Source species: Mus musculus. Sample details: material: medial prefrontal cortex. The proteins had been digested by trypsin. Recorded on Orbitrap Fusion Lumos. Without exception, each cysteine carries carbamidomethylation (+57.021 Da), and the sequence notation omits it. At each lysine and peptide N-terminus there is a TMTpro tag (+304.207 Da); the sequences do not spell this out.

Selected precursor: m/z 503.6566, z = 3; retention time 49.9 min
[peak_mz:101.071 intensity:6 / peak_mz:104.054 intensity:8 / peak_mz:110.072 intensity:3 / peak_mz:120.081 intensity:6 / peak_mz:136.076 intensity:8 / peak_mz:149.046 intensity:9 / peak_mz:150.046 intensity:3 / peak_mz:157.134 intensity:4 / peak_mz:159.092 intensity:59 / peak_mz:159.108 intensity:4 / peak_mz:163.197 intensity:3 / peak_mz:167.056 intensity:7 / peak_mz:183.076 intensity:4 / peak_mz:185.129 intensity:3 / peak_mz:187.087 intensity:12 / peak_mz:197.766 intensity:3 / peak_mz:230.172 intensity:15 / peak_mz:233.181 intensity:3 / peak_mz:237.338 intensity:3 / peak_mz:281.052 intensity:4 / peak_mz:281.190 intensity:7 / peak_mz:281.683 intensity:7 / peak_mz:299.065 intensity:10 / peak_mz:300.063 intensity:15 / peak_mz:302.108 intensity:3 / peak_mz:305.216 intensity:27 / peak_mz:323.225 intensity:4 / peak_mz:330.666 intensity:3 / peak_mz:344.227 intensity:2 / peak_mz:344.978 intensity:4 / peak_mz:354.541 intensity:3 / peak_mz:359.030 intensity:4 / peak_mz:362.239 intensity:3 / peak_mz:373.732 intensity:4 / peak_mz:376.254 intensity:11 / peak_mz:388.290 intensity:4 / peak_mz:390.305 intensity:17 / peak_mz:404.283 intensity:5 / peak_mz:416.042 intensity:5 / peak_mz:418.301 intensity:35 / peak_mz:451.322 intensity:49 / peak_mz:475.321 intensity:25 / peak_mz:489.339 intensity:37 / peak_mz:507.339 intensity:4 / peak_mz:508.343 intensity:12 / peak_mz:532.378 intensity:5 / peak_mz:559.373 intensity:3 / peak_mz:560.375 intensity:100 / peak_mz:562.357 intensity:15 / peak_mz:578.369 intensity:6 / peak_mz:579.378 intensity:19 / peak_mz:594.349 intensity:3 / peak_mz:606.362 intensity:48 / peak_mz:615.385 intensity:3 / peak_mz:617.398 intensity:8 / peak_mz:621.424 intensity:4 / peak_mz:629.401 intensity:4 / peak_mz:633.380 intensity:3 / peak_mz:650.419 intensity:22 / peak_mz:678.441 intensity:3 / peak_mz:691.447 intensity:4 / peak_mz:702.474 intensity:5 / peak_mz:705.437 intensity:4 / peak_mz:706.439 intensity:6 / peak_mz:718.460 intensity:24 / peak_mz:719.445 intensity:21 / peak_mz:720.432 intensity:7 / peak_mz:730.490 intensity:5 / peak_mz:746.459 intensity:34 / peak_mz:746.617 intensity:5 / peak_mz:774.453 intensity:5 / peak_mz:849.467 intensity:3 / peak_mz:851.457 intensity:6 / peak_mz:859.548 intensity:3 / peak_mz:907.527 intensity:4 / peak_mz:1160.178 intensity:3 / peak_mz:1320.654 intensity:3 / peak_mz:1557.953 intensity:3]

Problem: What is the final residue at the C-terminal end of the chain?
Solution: The residue is lysine (K).

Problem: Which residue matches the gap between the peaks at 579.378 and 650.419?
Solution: Gap: 71.041 | Match: alanine (A) | Residue mass: 71.037

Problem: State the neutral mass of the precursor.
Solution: Applying (m/z − 1.00728) × 3 yields 1507.948 Da.

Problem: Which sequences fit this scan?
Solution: IAAWLAQK
ID confidence: very high, 99%

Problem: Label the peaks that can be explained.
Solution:
451.322: y1
579.378: y2
650.419: y3
418.301: b1
489.339: b2
560.375: b3
746.459: b4
859.548: b5
562.357: y2-NH3
281.683: y2-NH3++
390.305: a1
532.378: a3
718.460: a4
157.134: int(LA-CO)
185.129: int(LA)
101.071: imm. Q
159.092: imm. W
305.216: tag ion

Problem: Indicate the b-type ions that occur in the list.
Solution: b1, b2, b3, b4 and b5.

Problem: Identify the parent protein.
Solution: Cathepsin F (Ctsf, Q9R013), residues 368 to 375.

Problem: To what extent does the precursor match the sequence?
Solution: Referenced to the computed m/z of 503.6530, the error is +7.1 ppm.